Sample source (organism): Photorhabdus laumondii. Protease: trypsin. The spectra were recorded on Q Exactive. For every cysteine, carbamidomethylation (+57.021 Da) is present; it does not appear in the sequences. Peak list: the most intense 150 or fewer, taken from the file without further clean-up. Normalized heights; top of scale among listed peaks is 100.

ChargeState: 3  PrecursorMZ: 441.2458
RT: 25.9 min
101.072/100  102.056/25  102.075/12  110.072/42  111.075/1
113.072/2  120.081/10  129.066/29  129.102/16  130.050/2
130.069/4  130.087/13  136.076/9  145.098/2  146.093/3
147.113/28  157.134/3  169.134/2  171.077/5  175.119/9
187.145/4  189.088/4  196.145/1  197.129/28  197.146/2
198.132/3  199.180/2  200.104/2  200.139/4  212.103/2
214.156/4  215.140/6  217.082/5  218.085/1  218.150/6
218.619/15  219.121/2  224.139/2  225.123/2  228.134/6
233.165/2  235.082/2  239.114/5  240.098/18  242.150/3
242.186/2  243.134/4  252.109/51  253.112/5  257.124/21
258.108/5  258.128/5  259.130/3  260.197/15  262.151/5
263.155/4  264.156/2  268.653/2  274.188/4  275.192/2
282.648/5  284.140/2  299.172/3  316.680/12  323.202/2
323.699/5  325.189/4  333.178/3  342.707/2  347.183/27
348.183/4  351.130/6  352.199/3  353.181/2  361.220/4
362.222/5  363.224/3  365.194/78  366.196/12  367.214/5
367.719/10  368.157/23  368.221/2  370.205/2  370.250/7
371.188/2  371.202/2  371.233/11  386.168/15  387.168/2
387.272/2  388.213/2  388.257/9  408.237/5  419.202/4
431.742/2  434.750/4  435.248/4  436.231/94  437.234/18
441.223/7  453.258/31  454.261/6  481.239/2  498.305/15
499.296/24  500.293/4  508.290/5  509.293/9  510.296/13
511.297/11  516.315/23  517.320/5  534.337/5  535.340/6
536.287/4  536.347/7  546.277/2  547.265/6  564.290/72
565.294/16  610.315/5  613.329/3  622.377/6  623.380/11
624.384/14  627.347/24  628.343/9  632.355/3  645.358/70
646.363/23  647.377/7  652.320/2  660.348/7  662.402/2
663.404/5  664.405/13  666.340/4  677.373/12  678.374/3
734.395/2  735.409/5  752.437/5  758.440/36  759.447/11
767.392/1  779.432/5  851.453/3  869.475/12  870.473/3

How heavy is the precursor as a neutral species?
1320.716 Da = 3 × (m/z − 1.00728).

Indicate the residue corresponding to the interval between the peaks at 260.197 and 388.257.
Here the gap is 128.060, a match for glutamine (Q) with its residue mass of 128.059.

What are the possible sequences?
1) HNLAQIEQQIK	99%

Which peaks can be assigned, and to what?
101.072 -> Imm-Q, 102.056 -> Imm-E, 102.075 -> Imm-Q isotope, 110.072 -> Imm-H, 111.075 -> Imm-H isotope, 129.102 -> y1-H2O, 130.087 -> y1-NH3, 147.113 -> y1, 200.104 -> internal-AQ, 200.139 -> internal-NL-CO, 214.156 -> internal-QI-CO, 215.140 -> internal-IE-CO, 218.619 -> b4++, 219.121 -> b4++ isotope, 225.123 -> internal-IE-H2O, 228.134 -> internal-NL, 235.082 -> b2-NH3, 240.098 -> internal-EQ-H2O, 242.150 -> internal-QI, 242.186 -> y2-H2O, 243.134 -> internal-IE, 252.109 -> b2, 253.112 -> b2 isotope, 257.124 -> internal-QQ, 258.108 -> internal-EQ, 258.128 -> internal-QQ isotope, 260.197 -> y2, 282.648 -> b5++, 299.172 -> internal-NLA, 347.183 -> b3-H2O, 348.183 -> b3-H2O isotope, 353.181 -> internal-QIE-H2O, 365.194 -> b3, 366.196 -> b3 isotope, 368.157 -> internal-EQQ-H2O, 370.205 -> internal-QQI, 370.250 -> y3-H2O, 371.188 -> internal-QIE, 371.233 -> y3-NH3, 386.168 -> internal-EQQ, 387.168 -> internal-EQQ isotope, 388.257 -> y3, 408.237 -> a4, 419.202 -> b4-NH3, 434.750 -> y7-H2O++, 435.248 -> y7-H2O++ isotope, 436.231 -> b4, 437.234 -> b4 isotope, 498.305 -> y4-H2O, 516.315 -> y4, 517.320 -> y4 isotope, 536.287 -> a5, 546.277 -> b5-H2O, 547.265 -> b5-NH3, 564.290 -> b5, 565.294 -> b5 isotope, 627.347 -> y5-H2O, 628.343 -> y5-H2O isotope, 645.358 -> y5, 646.363 -> y5 isotope, 647.377 -> y5 2nd isotope, 660.348 -> b6-NH3, 677.373 -> b6, 678.374 -> b6 isotope, 758.440 -> y6, 759.447 -> y6 isotope, 869.475 -> y7-NH3, 870.473 -> y7-NH3 isotope

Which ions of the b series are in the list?
b2, b3, b4, b5 and b6.

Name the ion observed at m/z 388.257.
It is y3 at m/z 388.257: the last 3 residues (QIK), charge 1+.